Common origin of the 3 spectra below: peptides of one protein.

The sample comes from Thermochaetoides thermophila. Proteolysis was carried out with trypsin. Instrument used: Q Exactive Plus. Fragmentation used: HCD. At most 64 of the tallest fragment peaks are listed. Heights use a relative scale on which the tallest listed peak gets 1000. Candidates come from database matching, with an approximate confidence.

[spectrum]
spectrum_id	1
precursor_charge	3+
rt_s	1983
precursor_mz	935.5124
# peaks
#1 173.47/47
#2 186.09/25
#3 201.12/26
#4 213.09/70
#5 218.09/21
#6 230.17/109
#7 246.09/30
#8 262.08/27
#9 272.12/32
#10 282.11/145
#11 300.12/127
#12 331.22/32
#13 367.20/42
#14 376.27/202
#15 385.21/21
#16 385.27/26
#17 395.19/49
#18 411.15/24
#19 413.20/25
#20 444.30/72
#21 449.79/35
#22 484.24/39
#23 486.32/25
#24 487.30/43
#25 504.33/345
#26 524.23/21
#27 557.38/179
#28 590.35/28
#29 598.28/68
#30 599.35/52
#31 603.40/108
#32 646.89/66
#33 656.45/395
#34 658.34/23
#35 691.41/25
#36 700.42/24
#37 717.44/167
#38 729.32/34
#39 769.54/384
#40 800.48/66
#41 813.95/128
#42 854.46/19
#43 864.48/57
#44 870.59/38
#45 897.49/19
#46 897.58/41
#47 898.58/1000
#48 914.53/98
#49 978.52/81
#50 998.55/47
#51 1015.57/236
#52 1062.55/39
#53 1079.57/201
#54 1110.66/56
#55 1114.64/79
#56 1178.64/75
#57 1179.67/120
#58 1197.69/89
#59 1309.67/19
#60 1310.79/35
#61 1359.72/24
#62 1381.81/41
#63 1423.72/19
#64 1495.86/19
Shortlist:
1. (+229.16)-TILVIEPDSLANMVTNM(+15.99)NVQK(+229.16) (prob. 99%)
Annotated peaks:
| m/z | ion |
|---|---|
| 898.58 | b6 |
| 656.45 | b4 |
| 769.54 | b5 |
| 504.33 | y2 |
| 1015.57 | y7-CH4SO |
| 376.27 | y1 |
| 1079.57 | y7 |
| 557.38 | b3 |
| 717.44 | y4 |
| 282.11 | internal-PDS-H2O |
| 300.12 | internal-PDS |
| 1179.67 | b9-H2O |
| 230.17 | whole tag |
| 603.40 | y3 |
| 914.53 | y6-CH4SO |
| 1197.69 | b9 |
| 978.52 | y6 |
| 1114.64 | y8-CH4SO |
| 1178.64 | y8 |
| 444.30 | b2 |
| 213.09 | internal-PD |
| 598.28 | internal-PDSLAN |
| 800.48 | y5-CH4SO |
| 864.48 | y5 |
| 1110.66 | b8 |
| 487.30 | y2-NH3 |
| 1381.81 | b11 |
| 484.24 | internal-PDSLA |
| 1062.55 | y7-NH3 |
| 870.59 | a6 |
| 331.22 | b1 |
| 246.09 | internal-NM |
| 262.08 | internal-NM(+15.99) |
| 201.12 | internal-SL |
| 413.20 | internal-PDSL |
| 486.32 | y2-H2O |
| 186.09 | internal-AN |
| 1359.72 | y10-CH4SO |
| 700.42 | y4-NH3 |
| 218.09 | internal-NM-CO |
| 1495.86 | b12 |
| 1423.72 | y10 |
| 1309.67 | y9 |

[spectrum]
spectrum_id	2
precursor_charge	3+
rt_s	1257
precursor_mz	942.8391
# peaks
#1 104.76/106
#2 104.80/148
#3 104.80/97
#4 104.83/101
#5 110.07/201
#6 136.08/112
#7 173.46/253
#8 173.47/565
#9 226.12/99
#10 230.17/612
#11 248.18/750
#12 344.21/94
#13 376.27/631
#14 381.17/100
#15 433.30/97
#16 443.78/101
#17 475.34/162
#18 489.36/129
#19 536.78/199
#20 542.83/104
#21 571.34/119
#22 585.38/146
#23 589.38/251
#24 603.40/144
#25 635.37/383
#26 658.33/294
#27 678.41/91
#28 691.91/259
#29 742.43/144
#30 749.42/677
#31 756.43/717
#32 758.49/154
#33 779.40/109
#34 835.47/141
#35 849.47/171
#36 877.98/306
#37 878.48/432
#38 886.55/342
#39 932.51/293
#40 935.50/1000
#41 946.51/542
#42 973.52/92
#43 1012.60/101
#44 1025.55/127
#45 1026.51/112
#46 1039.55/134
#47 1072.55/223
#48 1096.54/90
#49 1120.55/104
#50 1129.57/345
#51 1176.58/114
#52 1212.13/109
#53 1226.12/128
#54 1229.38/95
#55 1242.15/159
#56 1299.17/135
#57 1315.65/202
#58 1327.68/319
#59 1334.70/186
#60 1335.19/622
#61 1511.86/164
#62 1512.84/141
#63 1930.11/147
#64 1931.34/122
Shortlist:
1. (+229.16)-NGK(+229.16)QPTGQLEWGHWC(+57.02)NVK(+229.16) (prob. 99%)
Annotated peaks:
| m/z | ion |
|---|---|
| 935.50 | y5 |
| 756.43 | b10^2 |
| 749.42 | y4 |
| 376.27 | y1 |
| 230.17 | whole tag |
| 946.51 | b13^2 |
| 878.48 | b12^2+i |
| 635.37 | b8^2 |
| 1129.57 | y7 |
| 886.55 | b4 |
| 877.98 | b12^2 |
| 658.33 | y8^2 |
| 691.91 | b9^2 |
| 589.38 | y3 |
| 1072.55 | y6 |
| 1315.65 | y8 |
| 110.07 | immonium H |
| 536.78 | y6^2 |
| 849.47 | b11^2 |
| 1511.86 | b10 |
| 475.34 | y2 |
| 1242.15 | y17^2 |
| 758.49 | b3 |
| 1039.55 | b14^2 |
| 1226.12 | b17^2 |
| 571.34 | b7^2 |
| 1176.58 | b16^2 |
| 1026.51 | y15-NH3^2 |
| 779.40 | y10^2 |
| 542.83 | b6^2 |
| 443.78 | b4^2 |
| 381.17 | internal-WGH |
| 226.12 | internal-QP |
| 344.21 | b1 |

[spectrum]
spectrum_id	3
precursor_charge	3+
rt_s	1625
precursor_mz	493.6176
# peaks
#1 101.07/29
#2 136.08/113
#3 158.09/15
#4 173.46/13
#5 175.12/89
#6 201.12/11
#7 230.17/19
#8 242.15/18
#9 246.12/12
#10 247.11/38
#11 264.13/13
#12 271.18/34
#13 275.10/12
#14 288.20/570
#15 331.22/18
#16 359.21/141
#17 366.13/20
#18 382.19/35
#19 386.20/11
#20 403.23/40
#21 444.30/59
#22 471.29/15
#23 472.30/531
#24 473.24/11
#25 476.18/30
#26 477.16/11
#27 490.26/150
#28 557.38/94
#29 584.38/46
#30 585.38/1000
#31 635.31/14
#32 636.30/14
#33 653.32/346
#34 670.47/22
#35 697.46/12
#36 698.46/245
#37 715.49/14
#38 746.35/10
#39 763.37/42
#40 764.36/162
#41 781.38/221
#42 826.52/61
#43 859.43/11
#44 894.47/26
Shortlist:
1. (+229.16)-ELLIQYSDIR (prob. 99%)
Annotated peaks:
| m/z | ion |
|---|---|
| 585.38 | b3 |
| 288.20 | y2 |
| 472.30 | b2 |
| 653.32 | y5 |
| 698.46 | b4 |
| 781.38 | y6 |
| 764.36 | y6-NH3 |
| 490.26 | y4 |
| 359.21 | b1 |
| 136.08 | immonium Y |
| 557.38 | a3 |
| 175.12 | y1 |
| 826.52 | b5 |
| 444.30 | a2 |
| 763.37 | y6-H2O |
| 403.23 | y3 |
| 382.19 | y6-H2O^2 |
| 271.18 | y2-NH3 |
| 101.07 | immonium Q |
| 894.47 | y7 |
| 670.47 | a4 |
| 366.13 | internal-YSD |
| 230.17 | whole tag |
| 331.22 | a1 |
| 242.15 | internal-IQ |
| 158.09 | y1-NH3 |
| 636.30 | y5-NH3 |
| 635.31 | y5-H2O |
| 386.20 | y3-NH3 |

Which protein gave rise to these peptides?
Glucanase (CTHT_0050750, G0SD43, Chaetomium thermophilum).

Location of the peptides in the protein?
ELLIQYSDIR (235-244), TILVIEPDSLANMVTNMNVQK (245-265), NGKQPTGQLEWGHWCNVK (384-401).

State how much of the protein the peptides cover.
They cover 49 of 476 residues (10%).